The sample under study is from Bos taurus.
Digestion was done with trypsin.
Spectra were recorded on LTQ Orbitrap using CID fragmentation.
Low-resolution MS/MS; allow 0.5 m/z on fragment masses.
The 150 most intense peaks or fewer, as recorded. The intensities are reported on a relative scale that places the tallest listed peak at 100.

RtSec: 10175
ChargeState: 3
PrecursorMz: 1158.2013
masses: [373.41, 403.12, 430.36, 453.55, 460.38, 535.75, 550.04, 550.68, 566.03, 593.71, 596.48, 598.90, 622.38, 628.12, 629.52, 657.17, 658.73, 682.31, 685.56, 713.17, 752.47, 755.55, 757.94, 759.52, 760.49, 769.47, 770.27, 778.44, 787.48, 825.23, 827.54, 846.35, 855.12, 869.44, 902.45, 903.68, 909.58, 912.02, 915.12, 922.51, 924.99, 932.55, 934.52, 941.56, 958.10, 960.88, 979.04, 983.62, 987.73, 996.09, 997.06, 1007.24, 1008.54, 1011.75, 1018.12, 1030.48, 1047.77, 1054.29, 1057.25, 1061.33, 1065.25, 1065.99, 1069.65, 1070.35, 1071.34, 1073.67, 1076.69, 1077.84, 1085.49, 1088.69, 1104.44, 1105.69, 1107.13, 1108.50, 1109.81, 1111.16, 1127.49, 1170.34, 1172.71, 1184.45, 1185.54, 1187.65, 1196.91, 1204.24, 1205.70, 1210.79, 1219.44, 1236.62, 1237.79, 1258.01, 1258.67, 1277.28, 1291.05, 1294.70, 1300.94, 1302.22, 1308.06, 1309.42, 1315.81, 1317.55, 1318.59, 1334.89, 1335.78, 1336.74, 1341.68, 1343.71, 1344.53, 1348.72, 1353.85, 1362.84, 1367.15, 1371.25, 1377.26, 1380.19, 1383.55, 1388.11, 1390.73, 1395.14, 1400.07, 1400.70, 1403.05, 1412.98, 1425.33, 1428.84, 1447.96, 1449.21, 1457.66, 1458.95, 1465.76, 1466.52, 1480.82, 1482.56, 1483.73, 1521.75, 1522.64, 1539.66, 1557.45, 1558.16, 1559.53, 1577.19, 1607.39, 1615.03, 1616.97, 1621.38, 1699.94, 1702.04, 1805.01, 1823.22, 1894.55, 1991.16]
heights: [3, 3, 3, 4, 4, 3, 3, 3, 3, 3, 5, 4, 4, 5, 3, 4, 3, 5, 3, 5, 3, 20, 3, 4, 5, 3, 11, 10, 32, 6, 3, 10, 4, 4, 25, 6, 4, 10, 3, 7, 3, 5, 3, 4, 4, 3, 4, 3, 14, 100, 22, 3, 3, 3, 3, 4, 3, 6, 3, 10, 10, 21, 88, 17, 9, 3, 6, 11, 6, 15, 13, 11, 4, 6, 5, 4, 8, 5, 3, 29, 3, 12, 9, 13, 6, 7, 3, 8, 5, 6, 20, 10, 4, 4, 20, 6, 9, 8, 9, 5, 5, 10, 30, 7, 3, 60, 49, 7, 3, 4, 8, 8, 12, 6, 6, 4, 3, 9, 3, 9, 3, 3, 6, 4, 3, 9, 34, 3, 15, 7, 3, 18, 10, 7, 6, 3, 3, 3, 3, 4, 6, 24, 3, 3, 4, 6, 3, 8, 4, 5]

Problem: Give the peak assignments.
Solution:
m/z 755.55: y6
m/z 787.48: b7
m/z 902.45: y7 or b17-H2O^2
m/z 996.09: y17^2
m/z 1069.65: y18^2
m/z 1105.69: b10
m/z 1187.65: b11-NH3
m/z 1196.91: y9
m/z 1277.28: b23-H2O^2
m/z 1334.89: y23-H2O^2
m/z 1335.78: b12
m/z 1336.74: b12 isotope
m/z 1343.71: y23^2
m/z 1457.66: y25^2
m/z 1465.76: b13-NH3
m/z 1482.56: b13
m/z 1483.73: b13 isotope
m/z 1557.45: y27^2
m/z 1615.03: y28^2
m/z 1823.22: y15
m/z 1991.16: y17

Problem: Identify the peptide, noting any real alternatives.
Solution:
1. DEDAENLGNFVMFPANGNIDLMYFPYYGKK	99%

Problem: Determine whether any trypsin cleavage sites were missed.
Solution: Yes: after K29 (1 in all).

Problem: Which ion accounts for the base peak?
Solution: The peak at m/z 996.09 is y17^2: the last 17 residues (PANGNIDLMYFPYYGKK), charge 2+.

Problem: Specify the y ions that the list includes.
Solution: y6, y9, y15, y17, y18, y23, y25, y27 and y28.

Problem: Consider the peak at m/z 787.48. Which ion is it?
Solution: The peak at m/z 787.48 is b7: the first 7 residues (DEDAENL), charge 1+.